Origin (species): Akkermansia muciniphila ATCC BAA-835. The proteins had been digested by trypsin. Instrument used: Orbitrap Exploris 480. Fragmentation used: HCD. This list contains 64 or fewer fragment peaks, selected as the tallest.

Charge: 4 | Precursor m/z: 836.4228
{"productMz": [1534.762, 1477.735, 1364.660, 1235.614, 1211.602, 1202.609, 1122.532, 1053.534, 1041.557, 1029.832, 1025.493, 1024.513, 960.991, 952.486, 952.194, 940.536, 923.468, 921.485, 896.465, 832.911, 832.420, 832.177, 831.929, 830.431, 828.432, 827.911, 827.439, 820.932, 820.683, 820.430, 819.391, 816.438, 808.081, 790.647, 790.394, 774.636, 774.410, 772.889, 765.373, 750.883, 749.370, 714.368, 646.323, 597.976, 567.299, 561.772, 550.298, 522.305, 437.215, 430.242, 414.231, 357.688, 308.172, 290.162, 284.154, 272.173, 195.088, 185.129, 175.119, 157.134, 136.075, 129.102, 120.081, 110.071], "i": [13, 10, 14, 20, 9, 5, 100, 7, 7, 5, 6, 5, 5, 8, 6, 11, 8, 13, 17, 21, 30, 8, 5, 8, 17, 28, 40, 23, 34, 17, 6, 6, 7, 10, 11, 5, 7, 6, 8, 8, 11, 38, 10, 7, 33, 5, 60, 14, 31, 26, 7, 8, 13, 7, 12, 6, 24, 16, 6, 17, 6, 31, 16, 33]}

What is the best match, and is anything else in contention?
  ALASM(+15.99)GVKFPEGSFIKYNSGNSTLLFHGTPR, probability 0.90

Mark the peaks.
175.119: y(1)
272.173: y(2)
430.242: y(4)
567.299: y(5)
284.154: y(5)²⁺
714.368: y(6)
357.688: y(6)²⁺
414.231: y(7)²⁺
940.536: y(8)
750.883: y(14)²⁺
832.420: y(15)²⁺
896.465: y(16)²⁺
597.976: y(16)³⁺
1211.602: y(22)²⁺
808.081: y(22)³⁺
1053.534: y(29)³⁺
790.394: y(29)⁴⁺
185.129: b(2)
646.323: b(7)
774.410: b(8)
921.485: b(9)
1024.513: b(29)³⁺
1202.609: y(22)-H2O²⁺
1534.762: b(15)-NH3
157.134: a(2)
820.430: p-CH4SO⁴⁺
831.929: p-H2O⁴⁺
832.177: p-NH3⁴⁺
195.088: internal-HG
110.071: Imm-H
120.081: Imm-F
136.075: Imm-Y
790.647: y(29)⁴⁺ isotope
820.683: p-CH4SO⁴⁺ isotope
820.932: p-CH4SO⁴⁺ 2nd isotope